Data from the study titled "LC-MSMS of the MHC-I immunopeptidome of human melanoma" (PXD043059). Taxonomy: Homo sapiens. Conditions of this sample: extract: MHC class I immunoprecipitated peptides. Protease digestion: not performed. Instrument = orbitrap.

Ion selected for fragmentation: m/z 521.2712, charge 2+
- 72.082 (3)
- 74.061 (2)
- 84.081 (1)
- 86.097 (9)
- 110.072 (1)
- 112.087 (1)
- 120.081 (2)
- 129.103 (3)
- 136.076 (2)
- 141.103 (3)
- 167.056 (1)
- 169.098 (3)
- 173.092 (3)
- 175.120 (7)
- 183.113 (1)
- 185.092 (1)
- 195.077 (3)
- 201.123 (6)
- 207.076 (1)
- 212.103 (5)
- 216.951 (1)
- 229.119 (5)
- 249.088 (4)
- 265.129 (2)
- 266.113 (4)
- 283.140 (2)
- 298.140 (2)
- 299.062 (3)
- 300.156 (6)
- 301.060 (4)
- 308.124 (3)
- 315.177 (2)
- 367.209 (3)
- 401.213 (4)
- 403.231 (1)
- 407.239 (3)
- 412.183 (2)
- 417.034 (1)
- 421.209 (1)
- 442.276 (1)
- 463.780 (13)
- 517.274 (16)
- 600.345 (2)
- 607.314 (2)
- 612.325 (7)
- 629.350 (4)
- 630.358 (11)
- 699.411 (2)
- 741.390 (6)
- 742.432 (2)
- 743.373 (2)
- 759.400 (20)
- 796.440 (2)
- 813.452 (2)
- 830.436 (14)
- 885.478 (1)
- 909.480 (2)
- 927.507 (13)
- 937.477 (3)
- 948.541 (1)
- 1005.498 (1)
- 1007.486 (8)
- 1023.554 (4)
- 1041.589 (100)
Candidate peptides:
  NPAEINVER (confidence 99%)
Modifications: none
Calculated monoisotopic mass: 1040.5251 Da
Error: +2.7 ppm
Cleavages seen: 6 of 8
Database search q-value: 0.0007
Protein's organism: Homo sapiens
Observed mass: 1040.528 Da
Peak identities: 175.120: y1 | 403.231: y3 | 517.274: y4 | 630.358: y5 | 759.400: y6 | 830.436: y7 | 212.103: b2 | 283.140: b3 | 412.183: b4 | 741.390: y6-H2O | 909.480: y8-H2O | 195.077: b2-NH3 | 265.129: b3-H2O | 266.113: b3-NH3 | 298.140: PAE internal | 72.082: imm(V) | 86.097: imm(L/I) | 112.087: imm(R-NH3)